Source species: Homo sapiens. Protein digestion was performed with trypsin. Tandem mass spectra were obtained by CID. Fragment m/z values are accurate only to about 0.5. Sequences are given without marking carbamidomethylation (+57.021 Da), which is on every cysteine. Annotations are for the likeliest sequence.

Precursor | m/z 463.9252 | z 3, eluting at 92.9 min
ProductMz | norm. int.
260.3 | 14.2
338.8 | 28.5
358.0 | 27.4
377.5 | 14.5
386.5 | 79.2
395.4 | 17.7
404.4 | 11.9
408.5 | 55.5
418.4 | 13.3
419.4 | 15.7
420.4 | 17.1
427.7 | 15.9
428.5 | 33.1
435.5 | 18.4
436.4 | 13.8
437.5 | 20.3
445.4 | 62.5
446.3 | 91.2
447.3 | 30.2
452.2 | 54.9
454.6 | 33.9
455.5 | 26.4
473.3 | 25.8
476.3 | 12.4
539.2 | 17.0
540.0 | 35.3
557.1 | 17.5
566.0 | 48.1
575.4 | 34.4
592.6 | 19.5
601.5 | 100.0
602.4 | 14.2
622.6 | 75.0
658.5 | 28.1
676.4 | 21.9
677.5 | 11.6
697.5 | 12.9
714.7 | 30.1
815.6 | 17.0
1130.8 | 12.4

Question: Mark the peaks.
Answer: 260.3 = y2; 473.3 = y4; 601.5 = y5; 714.7 = y6; 358.0 = y6(2+); 815.6 = y7; 408.5 = y7(2+); 476.3 = b5; 575.4 = b6; 676.4 = b7; 338.8 = b7(2+); 395.4 = b8(2+); 1130.8 = b11; 566.0 = b11(2+); 622.6 = b12(2+); 697.5 = y6-NH3; 592.6 = y11-H2O(2+); 658.5 = b7-H2O; 386.5 = b8-H2O(2+); 557.1 = b11-H2O(2+); 602.4 = y5 isotope; 677.5 = b7 isotope

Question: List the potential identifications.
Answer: TSSAEVTIQNVIK (99%)

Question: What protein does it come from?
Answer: Adhesion G protein-coupled receptor E5 (ADGRE5, P48960), residues 291 to 303.